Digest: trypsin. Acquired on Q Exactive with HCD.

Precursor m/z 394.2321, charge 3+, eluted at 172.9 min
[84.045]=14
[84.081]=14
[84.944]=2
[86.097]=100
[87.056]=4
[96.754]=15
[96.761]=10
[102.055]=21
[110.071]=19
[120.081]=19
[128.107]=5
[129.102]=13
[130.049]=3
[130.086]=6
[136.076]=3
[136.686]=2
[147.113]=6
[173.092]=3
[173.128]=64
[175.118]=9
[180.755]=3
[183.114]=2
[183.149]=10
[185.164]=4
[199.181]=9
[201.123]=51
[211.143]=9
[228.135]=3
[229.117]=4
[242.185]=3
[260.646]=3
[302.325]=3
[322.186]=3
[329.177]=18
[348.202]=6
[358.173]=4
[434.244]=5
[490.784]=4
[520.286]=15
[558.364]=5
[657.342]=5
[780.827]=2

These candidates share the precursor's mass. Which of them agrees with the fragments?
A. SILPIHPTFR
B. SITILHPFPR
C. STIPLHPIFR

The answer is A. Count the b and y ions that match: 9 for A, 3 for B and 2 for C.

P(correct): 99%
Peak labels: 86.097 (imm L/I), 110.071 (imm H), 120.081 (imm F), 173.128 (a2), 175.118 (y1), 183.114 (b2-18), 183.149 (int(LP-28)), 201.123 (b2), 211.143 (int(LP)), 260.646 (y4^2+), 322.186 (y2), 329.177 (y5^2+), 348.202 (int(PIH)), 434.244 (y7^2+), 490.784 (y8^2+), 520.286 (y4), 657.342 (y5)